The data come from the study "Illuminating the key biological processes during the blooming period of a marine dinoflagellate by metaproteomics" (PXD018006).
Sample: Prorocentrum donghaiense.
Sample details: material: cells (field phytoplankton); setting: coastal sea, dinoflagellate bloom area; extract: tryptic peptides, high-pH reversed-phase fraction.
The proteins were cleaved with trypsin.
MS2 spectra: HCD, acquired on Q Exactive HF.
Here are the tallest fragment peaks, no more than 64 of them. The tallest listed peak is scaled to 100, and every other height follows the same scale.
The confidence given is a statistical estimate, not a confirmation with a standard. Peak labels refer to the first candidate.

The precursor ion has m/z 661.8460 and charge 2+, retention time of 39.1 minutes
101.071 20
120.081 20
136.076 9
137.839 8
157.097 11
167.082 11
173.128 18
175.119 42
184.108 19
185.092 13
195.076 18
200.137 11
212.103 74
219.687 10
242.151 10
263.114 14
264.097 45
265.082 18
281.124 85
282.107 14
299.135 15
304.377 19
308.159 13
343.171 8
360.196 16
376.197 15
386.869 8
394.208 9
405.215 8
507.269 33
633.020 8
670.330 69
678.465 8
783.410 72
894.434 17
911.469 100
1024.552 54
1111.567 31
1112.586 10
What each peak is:
  911.469 y7
  281.124 b3-H2O
  212.103 b2
  783.410 y6
  670.330 y5
  1024.552 y8
  175.119 y1
  507.269 y4
  101.071 immonium Q
  120.081 immonium F
  184.108 a2
  195.076 b2-NH3
  894.434 y7-NH3
  360.196 y3
  299.135 b3
  282.107 b3-NH3
  185.092 internal-PS
  157.097 internal-PS-CO
  167.082 internal-PS-H2O
  242.151 internal-IQ
  394.208 b4-H2O
  136.076 immonium Y
  343.171 y3-NH3
Assignment: NPSIQIYFANR
Posterior probability: 99%
Modifications: none
Theoretical neutral mass: 1321.6779 Da
Mass error: -0.3 ppm
Cleavages seen: 8 of 10